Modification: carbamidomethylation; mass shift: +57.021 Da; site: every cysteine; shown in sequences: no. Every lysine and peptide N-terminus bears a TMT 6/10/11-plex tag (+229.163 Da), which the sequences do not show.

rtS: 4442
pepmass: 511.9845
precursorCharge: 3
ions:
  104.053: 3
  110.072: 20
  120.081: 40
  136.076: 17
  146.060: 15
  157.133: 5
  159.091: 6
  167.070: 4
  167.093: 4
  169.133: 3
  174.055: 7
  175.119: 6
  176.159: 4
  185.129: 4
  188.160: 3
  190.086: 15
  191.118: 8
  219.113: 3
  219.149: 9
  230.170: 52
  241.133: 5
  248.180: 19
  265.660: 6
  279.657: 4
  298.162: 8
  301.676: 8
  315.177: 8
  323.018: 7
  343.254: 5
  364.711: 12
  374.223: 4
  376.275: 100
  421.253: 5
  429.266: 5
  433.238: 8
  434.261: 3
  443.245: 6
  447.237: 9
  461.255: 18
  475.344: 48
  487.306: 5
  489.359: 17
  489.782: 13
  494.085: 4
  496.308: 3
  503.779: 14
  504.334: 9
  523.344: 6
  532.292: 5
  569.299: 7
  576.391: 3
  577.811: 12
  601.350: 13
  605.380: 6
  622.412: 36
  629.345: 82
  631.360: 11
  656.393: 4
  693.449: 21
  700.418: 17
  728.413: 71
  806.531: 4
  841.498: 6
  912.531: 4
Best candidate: SGSPAVLAFVK (confidence 99%)
PTMs: only the fixed ones
Calculated mass: 1532.9332 Da
Mass error: -1.0 ppm
Bond coverage: 8 of 10
From protein: Nuclear pore membrane glycoprotein 210 (Nup210, Q9QY81)
Residues: 1725-1735
Organism: Mus musculus
Measured neutral mass: 1532.932 Da
Ion assignments: 376.275 y1 | 629.345 b5 | 728.413 b6 | 230.170 cleaved tag | 475.344 y2 | 120.081 imm(F) | 622.412 y3 | 693.449 y4 | 461.255 b3 | 700.418 a6 | 601.350 a5 | 191.118 int(AF-CO) | 443.245 b3-H2O | 841.498 b7 | 605.380 y3-NH3 | 157.133 int(LA-CO) | 374.223 b2 | 185.129 int(LA) | 912.531 b8 | 806.531 y5 | 219.113 int(AF)

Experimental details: The sample analysed here came from Mus musculus. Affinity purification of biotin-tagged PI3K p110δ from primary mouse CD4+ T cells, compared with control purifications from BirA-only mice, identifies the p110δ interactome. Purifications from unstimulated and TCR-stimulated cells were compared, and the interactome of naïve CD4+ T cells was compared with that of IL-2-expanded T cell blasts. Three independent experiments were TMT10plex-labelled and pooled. Experimental condition: material: CD4+ T cell blasts; extract: streptavidin affinity purification; mixed: p110δ-AviTag vs control pull-down, unstimulated vs TCR-stimulated. Protease used: trypsin. Acquired on Q Exactive Plus with HCD.